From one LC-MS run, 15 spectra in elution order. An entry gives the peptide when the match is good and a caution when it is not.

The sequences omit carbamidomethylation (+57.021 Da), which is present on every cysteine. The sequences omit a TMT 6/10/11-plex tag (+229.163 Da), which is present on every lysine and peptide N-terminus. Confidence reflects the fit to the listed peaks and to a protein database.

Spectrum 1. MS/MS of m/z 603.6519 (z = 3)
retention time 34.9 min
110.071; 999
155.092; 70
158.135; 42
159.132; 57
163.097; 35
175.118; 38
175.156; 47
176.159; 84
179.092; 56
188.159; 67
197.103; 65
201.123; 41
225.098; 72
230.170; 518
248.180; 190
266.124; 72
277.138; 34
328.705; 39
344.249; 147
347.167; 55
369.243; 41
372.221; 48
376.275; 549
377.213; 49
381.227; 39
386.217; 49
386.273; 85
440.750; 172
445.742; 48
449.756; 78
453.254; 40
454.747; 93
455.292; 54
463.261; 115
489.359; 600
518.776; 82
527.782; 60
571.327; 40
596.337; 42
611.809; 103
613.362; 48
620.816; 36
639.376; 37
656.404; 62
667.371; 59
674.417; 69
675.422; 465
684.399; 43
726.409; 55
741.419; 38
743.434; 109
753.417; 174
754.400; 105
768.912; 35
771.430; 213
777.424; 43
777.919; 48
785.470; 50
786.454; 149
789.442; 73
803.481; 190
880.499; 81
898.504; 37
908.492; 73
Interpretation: RS[Phospho]ASASHQADIK
Assignment confidence: likely
Other contenders: RSAS[Phospho]ASHQADIK - long shot; RSASAS[Phospho]HQADIK - long shot
Peak annotations for the leading candidate: 376.275 [y1], 489.359 [y2], 675.422 [y4], 803.481 [y5], 386.273 [b1], 277.138 [b2^2], 785.470 [y5-H2O], 786.454 [y5-NH3], 455.292 [b2-H3PO4], 613.362 [b4-H3PO4], 347.167 [b4-H2O^2], 684.399 [b5-H3PO4], 771.430 [b6-H3PO4], 386.217 [b6-H3PO4^2], 908.492 [b7-H3PO4], 454.747 [b7-H3PO4^2], 518.776 [b8-H3PO4^2], 611.809 [b10-H3PO4^2], 197.103 [internal SH-CO], 225.098 [internal SH], 266.124 [internal HQ], 110.071 [imm(H)], 230.170 [intact tag]

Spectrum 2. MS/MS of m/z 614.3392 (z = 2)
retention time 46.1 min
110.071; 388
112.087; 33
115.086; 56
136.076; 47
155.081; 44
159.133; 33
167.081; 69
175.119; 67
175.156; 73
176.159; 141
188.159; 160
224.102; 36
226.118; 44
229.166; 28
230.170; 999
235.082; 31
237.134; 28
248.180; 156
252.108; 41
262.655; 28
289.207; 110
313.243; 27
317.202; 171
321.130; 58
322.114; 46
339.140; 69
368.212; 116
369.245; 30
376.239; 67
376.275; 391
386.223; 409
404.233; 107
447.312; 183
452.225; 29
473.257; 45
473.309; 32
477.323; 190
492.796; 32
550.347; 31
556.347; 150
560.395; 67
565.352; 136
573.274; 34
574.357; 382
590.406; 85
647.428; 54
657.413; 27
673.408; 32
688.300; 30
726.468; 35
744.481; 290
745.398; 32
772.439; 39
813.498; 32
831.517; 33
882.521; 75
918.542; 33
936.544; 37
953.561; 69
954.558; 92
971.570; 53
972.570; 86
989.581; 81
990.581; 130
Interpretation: SS[Phospho]PSLAK
Assignment confidence: near certain
Elemental formula: C45[13C]8H93N10[15N]2O18P
Peak annotations: 376.275 [y1], 447.312 [y2], 560.395 [y3], 647.428 [y4], 744.481 [y5], 317.202 [b1], 726.468 [y5-H2O], 813.498 [y6-H3PO4], 386.223 [b2-H3PO4], 289.207 [a1], 565.352 [prec-H3PO4^2], 230.170 [intact tag]

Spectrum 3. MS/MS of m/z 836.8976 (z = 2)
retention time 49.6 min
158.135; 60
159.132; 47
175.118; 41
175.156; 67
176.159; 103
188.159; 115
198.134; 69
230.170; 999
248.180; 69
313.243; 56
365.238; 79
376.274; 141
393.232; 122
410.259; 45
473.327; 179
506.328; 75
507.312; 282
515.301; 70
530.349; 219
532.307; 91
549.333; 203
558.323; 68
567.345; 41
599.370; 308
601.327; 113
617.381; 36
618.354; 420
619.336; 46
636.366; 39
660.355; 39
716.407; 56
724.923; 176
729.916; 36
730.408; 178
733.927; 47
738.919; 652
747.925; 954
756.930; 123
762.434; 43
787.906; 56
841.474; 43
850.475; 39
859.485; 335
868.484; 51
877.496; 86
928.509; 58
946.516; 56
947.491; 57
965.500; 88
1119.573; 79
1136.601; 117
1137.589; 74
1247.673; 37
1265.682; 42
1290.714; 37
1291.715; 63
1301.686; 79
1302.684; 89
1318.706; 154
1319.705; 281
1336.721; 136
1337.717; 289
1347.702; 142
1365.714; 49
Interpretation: YRS[Phospho]PYS[Phospho]GPK
Assignment confidence: very likely
Other contenders: YRSPY[Phospho]S[Phospho]GPK - long shot
Elemental formula: C64[13C]8H113N15[15N]2O24P2
Peak annotations for the leading candidate: 376.274 [y1], 473.327 [y2], 530.349 [y3], 393.232 [b1], 549.333 [b2], 599.370 [y4-H3PO4], 762.434 [y5-H3PO4], 859.485 [y6-H3PO4], 532.307 [b2-NH3], 618.354 [b3-H3PO4], 365.238 [a1], 787.906 [prec-H3PO4^2], 230.170 [intact tag]

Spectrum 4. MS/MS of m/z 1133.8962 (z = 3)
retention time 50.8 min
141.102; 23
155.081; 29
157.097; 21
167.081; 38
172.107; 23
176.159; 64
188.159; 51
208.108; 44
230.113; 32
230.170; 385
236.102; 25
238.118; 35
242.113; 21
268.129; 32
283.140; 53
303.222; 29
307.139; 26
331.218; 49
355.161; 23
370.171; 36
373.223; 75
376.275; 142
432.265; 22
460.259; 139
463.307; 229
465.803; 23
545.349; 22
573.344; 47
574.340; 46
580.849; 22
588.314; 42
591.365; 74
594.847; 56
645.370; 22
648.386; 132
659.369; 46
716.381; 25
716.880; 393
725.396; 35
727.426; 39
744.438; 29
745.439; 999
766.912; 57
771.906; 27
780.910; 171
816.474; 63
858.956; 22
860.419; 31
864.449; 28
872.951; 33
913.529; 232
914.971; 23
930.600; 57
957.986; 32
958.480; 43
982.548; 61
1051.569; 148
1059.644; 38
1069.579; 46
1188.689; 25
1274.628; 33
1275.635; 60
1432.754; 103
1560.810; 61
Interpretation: TEIKEEEDQPSTSATQSS[Phospho]PAPGQSK
Assignment confidence: very likely
Elemental formula: C131[13C]12H235N33[15N]3O56P
Peak annotations: 376.275 [y1], 463.307 [y2], 591.365 [y3], 648.386 [y4], 745.439 [y5], 373.223 [y5^2], 816.474 [y6], 913.529 [y7], 331.218 [b1], 460.259 [b2], 573.344 [b3], 930.600 [b4], 465.803 [b4^2], 1059.644 [b5], 1188.689 [b6], 594.847 [b6^2], 659.369 [b7^2], 1432.754 [b8], 716.880 [b8^2], 1560.810 [b9], 780.910 [b9^2], 872.951 [b11^2], 574.340 [y3-NH3], 727.426 [y5-H2O], 982.548 [y8-H3PO4], 1069.579 [y9-H3PO4], 771.906 [b9-H2O^2], 957.986 [b13-H2O^2], 958.480 [b13-NH3^2], 303.222 [a1], 432.265 [a2], 545.349 [a3], 155.081 [internal PG], 230.113 [internal TQ], 283.140 [internal PGQ], 370.171 [internal PGQS], 230.170 [intact tag]

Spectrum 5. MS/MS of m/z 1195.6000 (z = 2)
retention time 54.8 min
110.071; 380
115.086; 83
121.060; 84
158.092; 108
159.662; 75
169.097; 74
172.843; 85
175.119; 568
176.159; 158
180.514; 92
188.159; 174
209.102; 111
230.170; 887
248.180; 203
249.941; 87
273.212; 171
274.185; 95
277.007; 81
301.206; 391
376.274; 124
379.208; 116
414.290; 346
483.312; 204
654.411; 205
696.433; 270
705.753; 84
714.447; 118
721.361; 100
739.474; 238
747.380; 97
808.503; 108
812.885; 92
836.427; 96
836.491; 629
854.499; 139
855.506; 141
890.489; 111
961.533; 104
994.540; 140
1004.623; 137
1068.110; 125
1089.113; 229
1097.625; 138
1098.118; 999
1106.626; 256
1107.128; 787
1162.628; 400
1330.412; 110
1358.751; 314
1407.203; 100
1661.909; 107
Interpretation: ALS[Phospho]GRAS[Phospho]PVPAPSSGLHAAVR
Assignment confidence: very likely
Elemental formula: C94[13C]4H167N30[15N]O34P2
Peak annotations: 175.119 [y1], 274.185 [y2], 994.540 [y10], 1162.628 [y12], 1358.751 [y14], 301.206 [b1], 414.290 [b2], 158.092 [y1-NH3], 483.312 [b3-H3PO4], 696.433 [b5-H3PO4], 273.212 [a1], 379.208 [internal GLHA], 110.071 [imm(H)], 230.170 [intact tag]

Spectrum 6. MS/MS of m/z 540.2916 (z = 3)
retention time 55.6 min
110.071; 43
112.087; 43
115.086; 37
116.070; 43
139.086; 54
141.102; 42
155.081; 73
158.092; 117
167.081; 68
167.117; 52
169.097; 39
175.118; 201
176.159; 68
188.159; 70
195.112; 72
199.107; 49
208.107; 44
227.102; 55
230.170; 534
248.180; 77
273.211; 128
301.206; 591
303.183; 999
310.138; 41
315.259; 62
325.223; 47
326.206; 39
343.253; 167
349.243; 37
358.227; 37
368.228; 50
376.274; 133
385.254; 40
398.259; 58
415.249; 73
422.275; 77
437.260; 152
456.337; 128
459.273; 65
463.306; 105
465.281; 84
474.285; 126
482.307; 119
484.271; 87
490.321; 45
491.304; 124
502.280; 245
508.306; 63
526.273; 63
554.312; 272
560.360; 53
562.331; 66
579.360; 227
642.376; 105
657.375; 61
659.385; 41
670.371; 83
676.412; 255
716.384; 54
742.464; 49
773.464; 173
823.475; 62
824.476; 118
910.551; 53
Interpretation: APSS[Phospho]PPPPPPPLR
Assignment confidence: likely
Other contenders: APS[Phospho]SPPPPPPPLR - long shot
Peak annotations for the leading candidate: 175.118 [y1], 385.254 [y3], 482.307 [y4], 579.360 [y5], 676.412 [y6], 773.464 [y7], 301.206 [b1], 398.259 [b2], 158.092 [y1-NH3], 368.228 [y3-NH3], 465.281 [y4-NH3], 562.331 [y5-NH3], 659.385 [y6-NH3], 554.312 [b4-H3PO4], 273.211 [a1], 112.087 [imm(R-NH3)], 230.170 [intact tag]

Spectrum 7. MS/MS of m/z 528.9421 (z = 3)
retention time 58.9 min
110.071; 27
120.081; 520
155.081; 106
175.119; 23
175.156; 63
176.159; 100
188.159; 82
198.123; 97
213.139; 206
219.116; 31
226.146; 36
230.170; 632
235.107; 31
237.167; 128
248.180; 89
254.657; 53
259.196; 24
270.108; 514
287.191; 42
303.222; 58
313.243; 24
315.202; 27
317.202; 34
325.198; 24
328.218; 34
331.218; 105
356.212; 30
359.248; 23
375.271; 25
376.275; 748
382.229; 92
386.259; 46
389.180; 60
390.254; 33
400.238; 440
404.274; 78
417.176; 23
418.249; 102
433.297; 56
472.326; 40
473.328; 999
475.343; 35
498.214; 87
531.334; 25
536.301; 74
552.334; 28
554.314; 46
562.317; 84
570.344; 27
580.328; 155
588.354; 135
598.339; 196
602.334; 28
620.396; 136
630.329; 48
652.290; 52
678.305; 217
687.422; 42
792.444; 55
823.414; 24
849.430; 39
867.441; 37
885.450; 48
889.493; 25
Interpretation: TS[Phospho]PTPGDFPK
Assignment confidence: very likely
Other contenders: TSPT[Phospho]PGDFPK - long shot
Elemental formula: C63[13C]8H112N13[15N]2O23P
Peak annotations for the leading candidate: 376.275 [y1], 473.328 [y2], 237.167 [y2^2], 620.396 [y3], 792.444 [y5], 889.493 [y6], 331.218 [b1], 498.214 [b2], 359.248 [y1-NH3], 400.238 [b2-H3PO4], 598.339 [b4-H3PO4], 678.305 [b4-H2O], 867.441 [b7-H3PO4], 303.222 [a1], 155.081 [internal PG], 270.108 [internal PGD], 417.176 [internal PGDF], 120.081 [imm(F)], 230.170 [intact tag]

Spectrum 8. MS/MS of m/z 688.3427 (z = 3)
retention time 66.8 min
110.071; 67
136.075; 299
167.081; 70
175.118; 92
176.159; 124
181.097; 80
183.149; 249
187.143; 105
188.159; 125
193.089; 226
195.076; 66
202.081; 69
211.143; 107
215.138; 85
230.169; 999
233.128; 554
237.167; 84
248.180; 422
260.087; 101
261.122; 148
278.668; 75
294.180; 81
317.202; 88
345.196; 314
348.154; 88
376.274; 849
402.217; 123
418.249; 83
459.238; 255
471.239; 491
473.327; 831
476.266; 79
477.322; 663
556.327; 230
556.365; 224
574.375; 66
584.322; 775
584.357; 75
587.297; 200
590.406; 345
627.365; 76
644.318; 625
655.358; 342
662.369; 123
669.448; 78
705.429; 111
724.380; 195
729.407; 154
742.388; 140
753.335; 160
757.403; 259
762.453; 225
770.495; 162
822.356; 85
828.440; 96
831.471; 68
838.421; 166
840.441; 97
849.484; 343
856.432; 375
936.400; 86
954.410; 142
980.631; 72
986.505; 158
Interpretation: DGS[Phospho]LASNPYSGDLTK
Assignment confidence: near certain
Elemental formula: C80[13C]8H142N19[15N]2O33P
Peak annotations: 376.274 [y1], 477.322 [y2], 590.406 [y3], 705.429 [y4], 762.453 [y5], 849.484 [y6], 345.196 [b1], 402.217 [b2], 753.335 [b5], 954.410 [b7], 831.471 [y6-H2O], 471.239 [b3-H3PO4], 584.322 [b4-H3PO4], 655.358 [b5-H3PO4], 742.388 [b6-H3PO4], 822.356 [b6-H2O], 856.432 [b7-H3PO4], 936.400 [b7-H2O], 317.202 [a1], 187.143 [internal LT-CO], 202.081 [internal SN], 215.138 [internal LT], 233.128 [internal PY-CO], 260.087 [internal SGD], 261.122 [internal PY], 348.154 [internal PYS], 136.075 [imm(Y)], 230.169 [intact tag]

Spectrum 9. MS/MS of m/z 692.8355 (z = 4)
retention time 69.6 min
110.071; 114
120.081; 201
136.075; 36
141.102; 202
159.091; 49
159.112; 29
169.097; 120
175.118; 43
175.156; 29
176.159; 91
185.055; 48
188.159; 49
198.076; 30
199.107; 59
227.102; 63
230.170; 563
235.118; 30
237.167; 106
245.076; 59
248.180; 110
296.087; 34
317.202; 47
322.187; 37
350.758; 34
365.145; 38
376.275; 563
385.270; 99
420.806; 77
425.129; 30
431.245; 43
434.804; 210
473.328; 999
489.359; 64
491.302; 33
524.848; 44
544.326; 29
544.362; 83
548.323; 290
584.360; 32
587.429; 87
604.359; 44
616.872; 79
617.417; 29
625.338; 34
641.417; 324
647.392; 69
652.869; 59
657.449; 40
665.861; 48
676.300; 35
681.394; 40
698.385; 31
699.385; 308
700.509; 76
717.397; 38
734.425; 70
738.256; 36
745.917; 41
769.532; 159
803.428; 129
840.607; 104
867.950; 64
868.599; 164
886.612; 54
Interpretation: SVS[Phospho]VDIRRT[Phospho]PEEEFSVGDK
Assignment confidence: likely
Other contenders: S[Phospho]VSVDIRRT[Phospho]PEEEFSVGDK - long shot
Peak annotations for the leading candidate: 376.275 [y1], 491.302 [y2], 548.323 [y3], 647.392 [y4], 734.425 [y5], 317.202 [b1], 717.397 [y5-NH3], 584.360 [b4-H3PO4], 699.385 [b5-H3PO4], 120.081 [imm(F)], 230.170 [intact tag]

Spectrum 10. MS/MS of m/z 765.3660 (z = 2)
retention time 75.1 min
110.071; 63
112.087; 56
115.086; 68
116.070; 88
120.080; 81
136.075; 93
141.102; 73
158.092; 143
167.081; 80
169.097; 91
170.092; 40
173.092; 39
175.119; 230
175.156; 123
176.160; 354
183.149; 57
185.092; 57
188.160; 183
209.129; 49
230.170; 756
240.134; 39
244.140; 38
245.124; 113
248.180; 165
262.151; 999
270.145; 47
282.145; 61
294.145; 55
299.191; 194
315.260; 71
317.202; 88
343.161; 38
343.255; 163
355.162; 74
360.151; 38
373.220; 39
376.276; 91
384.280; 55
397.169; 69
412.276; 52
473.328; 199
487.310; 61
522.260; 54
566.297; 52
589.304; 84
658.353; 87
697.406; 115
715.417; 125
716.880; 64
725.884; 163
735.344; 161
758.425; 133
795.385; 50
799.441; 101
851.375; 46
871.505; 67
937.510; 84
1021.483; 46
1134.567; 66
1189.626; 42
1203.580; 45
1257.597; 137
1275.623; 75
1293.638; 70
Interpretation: S[Phospho]LGLDINMDSR
Assignment confidence: near certain
Elemental formula: C57[13C]4H106N16[15N]O24PS
Peak annotations: 175.119 [y1], 262.151 [y2], 735.344 [y6], 397.169 [b1], 795.385 [b5], 158.092 [y1-NH3], 244.140 [y2-H2O], 245.124 [y2-NH3], 360.151 [y3-NH3], 412.276 [b2-H3PO4], 697.406 [b5-H3PO4], 343.161 [internal DIN], 112.087 [imm(R-NH3)], 230.170 [intact tag]

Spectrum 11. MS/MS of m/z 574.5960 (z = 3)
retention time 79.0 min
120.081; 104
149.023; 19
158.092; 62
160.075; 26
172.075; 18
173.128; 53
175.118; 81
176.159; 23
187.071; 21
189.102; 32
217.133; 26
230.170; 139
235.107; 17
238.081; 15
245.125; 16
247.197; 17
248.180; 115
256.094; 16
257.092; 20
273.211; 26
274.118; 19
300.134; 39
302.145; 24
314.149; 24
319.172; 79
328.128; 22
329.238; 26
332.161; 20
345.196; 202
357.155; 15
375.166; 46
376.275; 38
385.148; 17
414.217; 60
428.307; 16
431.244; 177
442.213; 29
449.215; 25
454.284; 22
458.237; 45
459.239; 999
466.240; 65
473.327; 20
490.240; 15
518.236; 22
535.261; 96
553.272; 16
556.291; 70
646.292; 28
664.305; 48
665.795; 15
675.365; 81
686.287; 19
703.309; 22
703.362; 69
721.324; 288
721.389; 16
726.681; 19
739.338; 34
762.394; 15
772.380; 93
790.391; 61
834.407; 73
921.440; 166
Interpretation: DNPFSLGES[Phospho]FGSR
Assignment confidence: near certain
Elemental formula: C69[13C]4H110N18[15N]O27P
Peak annotations: 175.118 [y1], 319.172 [y3], 466.240 [y4], 345.196 [b1], 459.239 [b2], 556.291 [b3], 703.362 [b4], 790.391 [b5], 158.092 [y1-NH3], 245.125 [y2-NH3], 302.145 [y3-NH3], 449.215 [y4-NH3], 535.261 [y5-H3PO4], 664.305 [y6-H3PO4], 721.324 [y7-H3PO4], 834.407 [y8-H3PO4], 921.440 [y9-H3PO4], 442.213 [b2-NH3], 772.380 [b5-H2O], 431.244 [a2], 675.365 [a4], 762.394 [a5], 187.071 [internal GE], 235.107 [internal FS], 314.149 [internal PFS-H2O], 332.161 [internal PFS], 120.081 [imm(F)], 230.170 [intact tag]

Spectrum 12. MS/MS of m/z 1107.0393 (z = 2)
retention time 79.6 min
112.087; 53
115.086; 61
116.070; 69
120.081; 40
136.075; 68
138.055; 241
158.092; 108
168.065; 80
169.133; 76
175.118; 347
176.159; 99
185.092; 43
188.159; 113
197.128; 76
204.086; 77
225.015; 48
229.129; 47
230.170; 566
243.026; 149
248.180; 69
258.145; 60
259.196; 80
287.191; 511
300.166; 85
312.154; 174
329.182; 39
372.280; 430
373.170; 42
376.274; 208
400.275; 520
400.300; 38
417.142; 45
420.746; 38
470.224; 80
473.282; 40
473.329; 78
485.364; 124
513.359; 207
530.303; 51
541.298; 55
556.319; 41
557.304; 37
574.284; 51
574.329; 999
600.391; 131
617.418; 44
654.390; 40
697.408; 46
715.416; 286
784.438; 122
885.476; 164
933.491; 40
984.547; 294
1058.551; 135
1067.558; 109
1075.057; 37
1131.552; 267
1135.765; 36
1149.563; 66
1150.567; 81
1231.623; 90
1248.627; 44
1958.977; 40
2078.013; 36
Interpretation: GLLSDSMT[Phospho]DVPVDTGVAAR
Assignment confidence: very likely
Other contenders: GLLSDS[Phospho]MTDVPVDTGVAAR - long shot
Elemental formula: C87[13C]4H155N23[15N]O35PS
Peak annotations for the leading candidate: 175.118 [y1], 473.282 [y5], 574.329 [y6], 885.476 [y9], 984.547 [y10], 287.191 [b1], 400.275 [b2], 513.359 [b3], 600.391 [b4], 715.416 [b5], 933.491 [b7], 158.092 [y1-NH3], 229.129 [y2-NH3], 300.166 [y3-NH3], 556.319 [y6-H2O], 557.304 [y6-NH3], 697.408 [b5-H2O], 784.438 [b6-H2O], 1131.552 [b9-H3PO4], 259.196 [a1], 372.280 [a2], 485.364 [a3], 169.133 [internal VP-CO], 197.128 [internal VP], 258.145 [internal TGV], 312.154 [internal DVP], 329.182 [internal TGVA], 373.170 [internal VDTG], 470.224 [internal PVDTG], 112.087 [imm(R-NH3)], 230.170 [intact tag]

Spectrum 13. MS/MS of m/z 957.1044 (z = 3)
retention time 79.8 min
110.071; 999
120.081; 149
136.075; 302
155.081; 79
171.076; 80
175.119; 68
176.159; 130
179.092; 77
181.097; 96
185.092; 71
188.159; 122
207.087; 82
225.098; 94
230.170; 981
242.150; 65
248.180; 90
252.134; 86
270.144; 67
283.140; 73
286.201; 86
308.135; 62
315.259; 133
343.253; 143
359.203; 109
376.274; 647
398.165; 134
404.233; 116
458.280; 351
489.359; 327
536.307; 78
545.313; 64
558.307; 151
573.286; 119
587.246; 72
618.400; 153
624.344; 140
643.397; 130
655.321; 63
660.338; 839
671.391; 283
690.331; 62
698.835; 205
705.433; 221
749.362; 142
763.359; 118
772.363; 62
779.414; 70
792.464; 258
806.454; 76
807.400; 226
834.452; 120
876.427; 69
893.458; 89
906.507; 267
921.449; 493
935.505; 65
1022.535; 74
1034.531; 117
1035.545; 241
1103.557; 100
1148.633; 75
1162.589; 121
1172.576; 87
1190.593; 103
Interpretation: LDSDFNIS[Phospho]SHS[Phospho]ELENSSELK
Assignment confidence: toss-up
Other contenders: LDSDFNISS[Phospho]HS[Phospho]ELENSSELK - long shot; LDSDFNIS[Phospho]S[Phospho]HSELENSSELK - long shot
Peak annotations for the leading candidate: 376.274 [y1], 489.359 [y2], 618.400 [y3], 705.433 [y4], 792.464 [y5], 906.507 [y6], 1035.545 [y7], 1148.633 [y8], 343.253 [b1], 458.280 [b2], 545.313 [b3], 660.338 [b4], 807.400 [b5], 921.449 [b6], 1034.531 [b7], 1103.557 [b8-H3PO4], 1190.593 [b9-H3PO4], 315.259 [a1], 779.414 [a5], 893.458 [a6], 207.087 [internal SH-H2O], 225.098 [internal SH], 110.071 [imm(H)], 120.081 [imm(F)], 230.170 [intact tag]

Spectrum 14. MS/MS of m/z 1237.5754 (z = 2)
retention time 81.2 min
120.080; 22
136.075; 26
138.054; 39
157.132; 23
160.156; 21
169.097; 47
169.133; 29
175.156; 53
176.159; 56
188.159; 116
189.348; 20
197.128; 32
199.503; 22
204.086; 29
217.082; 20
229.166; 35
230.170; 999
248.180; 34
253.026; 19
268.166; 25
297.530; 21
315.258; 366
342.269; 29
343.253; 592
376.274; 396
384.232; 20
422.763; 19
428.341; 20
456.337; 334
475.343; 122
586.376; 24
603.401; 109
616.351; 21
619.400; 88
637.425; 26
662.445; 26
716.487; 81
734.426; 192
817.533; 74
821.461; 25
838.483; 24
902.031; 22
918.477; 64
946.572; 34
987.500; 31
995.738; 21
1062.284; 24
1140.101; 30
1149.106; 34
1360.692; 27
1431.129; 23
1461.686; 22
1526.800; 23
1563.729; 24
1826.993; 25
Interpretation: IIYDS[Phospho]DSES[Phospho]EETLQVK
Assignment confidence: toss-up
Other contenders: IIYDSDS[Phospho]ES[Phospho]EETLQVK - long shot; IIYDS[Phospho]DS[Phospho]ESEETLQVK - long shot
Peak annotations for the leading candidate: 376.274 [y1], 475.343 [y2], 603.401 [y3], 716.487 [y4], 817.533 [y5], 946.572 [y6], 343.253 [b1], 456.337 [b2], 619.400 [b3], 734.426 [b4], 586.376 [y3-NH3], 918.477 [b6-H3PO4], 315.258 [a1], 428.341 [a2], 217.082 [internal SE], 136.075 [imm(Y)], 230.170 [intact tag]

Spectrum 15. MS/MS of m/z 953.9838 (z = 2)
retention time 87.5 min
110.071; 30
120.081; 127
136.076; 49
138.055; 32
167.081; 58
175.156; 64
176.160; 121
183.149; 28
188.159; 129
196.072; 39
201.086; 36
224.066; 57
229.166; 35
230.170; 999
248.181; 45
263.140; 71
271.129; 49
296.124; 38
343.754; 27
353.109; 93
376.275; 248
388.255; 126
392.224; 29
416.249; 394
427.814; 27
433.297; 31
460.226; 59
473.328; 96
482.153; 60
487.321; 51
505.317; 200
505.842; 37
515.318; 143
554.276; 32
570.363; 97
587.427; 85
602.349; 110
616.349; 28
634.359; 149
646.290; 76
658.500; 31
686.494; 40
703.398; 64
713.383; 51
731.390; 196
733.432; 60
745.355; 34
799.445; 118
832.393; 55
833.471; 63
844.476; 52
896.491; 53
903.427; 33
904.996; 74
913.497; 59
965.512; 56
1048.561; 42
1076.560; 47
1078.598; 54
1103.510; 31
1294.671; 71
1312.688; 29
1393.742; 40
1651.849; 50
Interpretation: WVSELS[Phospho]YVEEK
Assignment confidence: near certain
Elemental formula: C79[13C]8H134N15[15N]2O28P
Peak annotations: 376.275 [y1], 505.317 [y2], 634.359 [y3], 733.432 [y4], 896.491 [y5], 416.249 [b1], 515.318 [b2], 602.349 [b3], 731.390 [b4], 844.476 [b5], 616.349 [y3-H2O], 965.512 [y6-H3PO4], 1078.598 [y7-H3PO4], 1294.671 [y9-H3PO4], 1393.742 [y10-H3PO4], 713.383 [b4-H2O], 913.497 [b6-H3PO4], 1076.560 [b7-H3PO4], 388.255 [a1], 487.321 [a2], 703.398 [a4], 904.996 [prec-H3PO4^2], 263.140 [internal YV], 136.076 [imm(Y)], 230.170 [intact tag]

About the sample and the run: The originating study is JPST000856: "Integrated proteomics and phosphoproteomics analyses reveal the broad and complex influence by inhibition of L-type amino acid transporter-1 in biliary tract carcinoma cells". This sample is of Homo sapiens origin. Experimental condition: strain: KKU-100; material: biliary tract cancer cells; extract: IMAC phosphopeptide enrichment. Proteins were proteolysed with trypsin. Mass spectrometer: Q Exactive.